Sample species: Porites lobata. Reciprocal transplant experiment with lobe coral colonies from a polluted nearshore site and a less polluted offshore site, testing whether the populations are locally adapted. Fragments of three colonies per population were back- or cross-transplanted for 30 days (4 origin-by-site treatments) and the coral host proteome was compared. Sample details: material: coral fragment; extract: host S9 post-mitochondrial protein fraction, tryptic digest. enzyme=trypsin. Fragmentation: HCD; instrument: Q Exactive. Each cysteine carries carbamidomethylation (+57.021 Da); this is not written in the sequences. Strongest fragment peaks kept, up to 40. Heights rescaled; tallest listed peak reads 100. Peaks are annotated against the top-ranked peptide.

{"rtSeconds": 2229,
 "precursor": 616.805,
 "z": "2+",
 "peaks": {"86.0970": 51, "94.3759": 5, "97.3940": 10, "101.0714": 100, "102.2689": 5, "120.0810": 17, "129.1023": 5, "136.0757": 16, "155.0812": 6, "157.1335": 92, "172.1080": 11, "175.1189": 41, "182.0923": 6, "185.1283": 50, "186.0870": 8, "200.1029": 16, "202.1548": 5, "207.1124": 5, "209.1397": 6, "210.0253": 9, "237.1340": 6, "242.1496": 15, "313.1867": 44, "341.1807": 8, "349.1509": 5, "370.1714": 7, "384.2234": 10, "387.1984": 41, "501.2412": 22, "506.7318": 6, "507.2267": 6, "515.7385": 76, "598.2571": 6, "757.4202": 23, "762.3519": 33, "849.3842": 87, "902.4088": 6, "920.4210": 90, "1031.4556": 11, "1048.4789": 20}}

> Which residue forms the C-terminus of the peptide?
Arginine, written R.

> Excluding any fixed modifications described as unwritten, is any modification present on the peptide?
The answer is no.

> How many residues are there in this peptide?
Residue count: 11.

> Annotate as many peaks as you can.
101.0714 = imm. Q; 157.1335 = a2; 920.4210 = y8; 849.3842 = y7; 515.7385 = y9-H2O++; 86.0970 = imm. L/I; 185.1283 = b2; 313.1867 = b3; 387.1984 = y3; 175.1189 = y1; 762.3519 = y6; 501.2412 = y4; 1048.4789 = y9; 120.0810 = imm. F; 200.1029 = internal QA; 242.1496 = internal LQ; 172.1080 = internal QA-CO; 1031.4556 = y9-NH3; 384.2234 = b4; 370.1714 = y3-NH3; 902.4088 = y8-H2O; 598.2571 = y5-NH3; 349.1509 = internal SFN

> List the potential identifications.
ALQASFNNPDR - secure

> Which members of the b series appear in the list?
b2, b3 and b4.

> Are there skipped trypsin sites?
The peptide contains none.

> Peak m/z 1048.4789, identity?
The peak at m/z 1048.4789 belongs to y9, i.e. the last 9 residues (QASFNNPDR), charge 1+.